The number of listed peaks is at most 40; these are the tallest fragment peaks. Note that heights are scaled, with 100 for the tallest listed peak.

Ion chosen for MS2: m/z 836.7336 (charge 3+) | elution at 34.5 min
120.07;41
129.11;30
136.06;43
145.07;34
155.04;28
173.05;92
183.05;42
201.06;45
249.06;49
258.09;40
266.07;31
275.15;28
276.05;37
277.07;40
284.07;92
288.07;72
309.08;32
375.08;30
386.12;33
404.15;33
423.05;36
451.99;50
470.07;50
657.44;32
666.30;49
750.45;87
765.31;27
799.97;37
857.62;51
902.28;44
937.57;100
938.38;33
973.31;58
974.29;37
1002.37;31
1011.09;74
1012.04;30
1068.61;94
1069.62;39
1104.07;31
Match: EATADFC(+57.02)DVWLNIAHVYVEQK (prob. 99%)
Modifications: carbamidomethylation on C7 | Share of listed intensity explained: 56% | Bond coverage: 15 of 20 | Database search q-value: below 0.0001 | From protein: Ctr9, isoform A (Ctr9, Q7K0X3) | Taxon: Drosophila melanogaster | Precursor neutral mass: 2507.179 Da
Assigned peaks:
120.07: imm F
129.11: y(1)-H2O or y(2)-H2O++
136.06: imm Y
173.05: a(2)
201.06: b(2)
275.15: y(2)
404.15: y(3)
657.44: y(11)++
666.30: y(5)
750.45: y(12)++
765.31: y(6)
799.97: y(13)++
857.62: y(14)++
902.28: y(7)
937.57: y(15)++
973.31: y(8)
974.29: y(8) M+1
1011.09: y(16)++
1068.61: y(17)++
1104.07: y(18)++

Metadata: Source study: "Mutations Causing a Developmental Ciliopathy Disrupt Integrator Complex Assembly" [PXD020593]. The study covers Drosophila melanogaster and Homo sapiens. Experimental condition: strain: S2. The proteins had been digested by trypsin. The measurements were made on Orbitrap Fusion. Fragment m/z values are accurate only to about 0.5.